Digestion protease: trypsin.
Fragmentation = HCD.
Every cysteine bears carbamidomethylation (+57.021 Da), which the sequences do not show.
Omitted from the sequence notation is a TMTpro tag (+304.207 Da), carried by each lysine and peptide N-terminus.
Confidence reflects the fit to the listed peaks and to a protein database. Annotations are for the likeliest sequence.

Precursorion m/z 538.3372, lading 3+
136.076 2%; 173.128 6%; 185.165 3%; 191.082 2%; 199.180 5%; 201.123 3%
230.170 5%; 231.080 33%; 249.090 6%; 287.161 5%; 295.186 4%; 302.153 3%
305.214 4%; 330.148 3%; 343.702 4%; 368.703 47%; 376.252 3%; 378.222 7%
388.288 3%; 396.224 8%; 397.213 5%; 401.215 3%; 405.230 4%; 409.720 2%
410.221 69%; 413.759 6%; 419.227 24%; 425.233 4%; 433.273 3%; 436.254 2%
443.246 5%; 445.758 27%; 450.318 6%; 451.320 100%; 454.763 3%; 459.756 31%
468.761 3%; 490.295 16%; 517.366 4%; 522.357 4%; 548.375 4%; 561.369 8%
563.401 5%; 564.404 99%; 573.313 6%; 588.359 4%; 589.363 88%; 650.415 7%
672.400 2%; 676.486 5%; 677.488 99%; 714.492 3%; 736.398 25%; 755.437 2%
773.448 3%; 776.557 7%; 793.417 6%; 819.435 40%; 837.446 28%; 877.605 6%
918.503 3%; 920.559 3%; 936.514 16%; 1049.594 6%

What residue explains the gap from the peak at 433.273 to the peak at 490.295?
The match is glycine (G): gap 57.022, residue mass 57.021.

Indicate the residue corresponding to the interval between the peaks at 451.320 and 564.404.
The gap amounts to 113.084; the matching residue is leucine or isoleucine (L/I) at residue mass 113.084.

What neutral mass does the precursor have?
Neutral mass = 3 × (m/z − 1.00728) = 1611.990 Da.

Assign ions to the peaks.
y(1) +K at 451.320, y(2) +I at 564.404, y(3) +L at 677.488, y(4) +V at 776.557, y(5) +T at 877.605, b(1) +A at 376.252, b(2) +G at 433.273, b(3) +G at 490.295, b(4) +V at 589.363, b(5) +M(ox) at 736.398, b(6) +T at 837.446, b(7) +V at 936.514, b(8) +L at 1049.594, b(5)-CH4SO at 672.400, b(6)-CH4SO at 773.448, b(6)-H2O at 819.435, b(7)-H2O at 918.503, a(4) at 561.369, internal TV-CO at 173.128, internal TV at 201.123, internal M(ox)T-H2O at 231.080, internal M(ox)T at 249.090, intact tag at 305.214

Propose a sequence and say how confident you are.
#1 AGGVM(ox)TVLIK, 99%